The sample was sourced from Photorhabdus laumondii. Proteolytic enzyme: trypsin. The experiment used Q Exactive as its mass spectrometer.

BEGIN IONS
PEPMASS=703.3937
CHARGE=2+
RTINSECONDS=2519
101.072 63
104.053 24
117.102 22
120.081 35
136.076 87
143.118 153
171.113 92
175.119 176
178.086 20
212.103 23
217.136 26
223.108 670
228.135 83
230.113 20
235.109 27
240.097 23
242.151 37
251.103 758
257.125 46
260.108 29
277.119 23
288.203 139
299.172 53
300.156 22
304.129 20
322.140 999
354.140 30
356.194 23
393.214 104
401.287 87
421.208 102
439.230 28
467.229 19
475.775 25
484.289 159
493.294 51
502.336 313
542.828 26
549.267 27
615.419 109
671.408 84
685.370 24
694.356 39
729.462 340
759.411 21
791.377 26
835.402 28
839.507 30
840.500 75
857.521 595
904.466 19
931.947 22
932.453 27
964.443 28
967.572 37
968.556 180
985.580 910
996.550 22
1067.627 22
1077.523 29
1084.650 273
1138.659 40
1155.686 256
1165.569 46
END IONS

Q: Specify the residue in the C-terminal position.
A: Arginine, R.

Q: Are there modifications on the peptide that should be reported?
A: No, there is none to report.

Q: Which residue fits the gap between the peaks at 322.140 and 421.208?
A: The peaks are 99.068 apart, matching valine (V) with residue mass 99.068.

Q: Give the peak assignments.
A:
ion	m/z
y1 +R	175.119
y2 +L	288.203
y3 +I	401.287
y4 +T	502.336
y5 +I	615.419
y6 +N	729.462
y7 +Q	857.521
y8 +Q	985.580
y8^2+	493.294
y9 +V	1084.650
y9^2+	542.828
y10 +A	1155.686
b2 +SY	251.103
b3 +A	322.140
b4 +V	421.208
b5 +Q	549.267
b7 +QN	791.377
y7-H2O	839.507
y7-NH3	840.500
y8-H2O	967.572
y8-NH3	968.556
y8-H2O^2+	484.289
y9-NH3	1067.627
y10-NH3	1138.659
b3-H2O	304.129
a2	223.108
a4	393.214
internal AV-CO	143.118
internal AV	171.113
internal VQ	228.135
internal YA	235.109
internal QQ	257.125
internal AVQ	299.172
internal VQQ	356.194
imm. Q	101.072
imm. Y	136.076

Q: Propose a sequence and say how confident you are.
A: SYAVQQNITILR, 99%

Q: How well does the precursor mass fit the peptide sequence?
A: The calculated m/z equals 703.3935; accordingly, the error equals +0.2 ppm.

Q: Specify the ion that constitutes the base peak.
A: m/z 322.140 is labelled b3, which refers to the first 3 residues (SYA), charge 1+.